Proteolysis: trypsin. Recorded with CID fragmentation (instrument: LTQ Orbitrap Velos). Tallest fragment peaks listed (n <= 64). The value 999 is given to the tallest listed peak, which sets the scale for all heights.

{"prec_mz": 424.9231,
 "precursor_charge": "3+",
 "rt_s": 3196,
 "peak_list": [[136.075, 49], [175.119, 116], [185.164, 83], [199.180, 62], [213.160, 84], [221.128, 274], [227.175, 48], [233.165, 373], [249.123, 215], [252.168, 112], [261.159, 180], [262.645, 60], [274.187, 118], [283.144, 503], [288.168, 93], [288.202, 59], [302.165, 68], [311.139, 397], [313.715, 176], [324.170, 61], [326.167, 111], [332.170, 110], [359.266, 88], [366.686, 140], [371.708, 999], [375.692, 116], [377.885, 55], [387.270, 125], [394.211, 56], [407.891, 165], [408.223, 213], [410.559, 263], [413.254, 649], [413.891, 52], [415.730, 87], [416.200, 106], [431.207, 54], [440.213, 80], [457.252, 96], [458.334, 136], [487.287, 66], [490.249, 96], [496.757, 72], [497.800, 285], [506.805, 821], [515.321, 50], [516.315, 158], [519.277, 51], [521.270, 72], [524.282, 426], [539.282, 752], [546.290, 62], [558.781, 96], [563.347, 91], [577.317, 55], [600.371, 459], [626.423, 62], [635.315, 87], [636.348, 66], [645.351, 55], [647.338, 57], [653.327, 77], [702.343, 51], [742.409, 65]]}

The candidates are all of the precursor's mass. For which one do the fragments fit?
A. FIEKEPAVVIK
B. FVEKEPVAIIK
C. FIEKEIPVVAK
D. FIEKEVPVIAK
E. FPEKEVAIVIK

A - FIEKEPAVVIK. Series b and y, matched ions: 9 for A, 1 for B, 7 for C, 7 for D and 2 for E.

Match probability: 95%
Peak identities:
359.266,y3+
458.334,y4+
626.423,y6+
313.715,y6++
506.805,y9++
563.347,y10++
261.159,b2+
647.338,b5+
324.170,b5++
497.800,y9-H2O++
233.165,a2+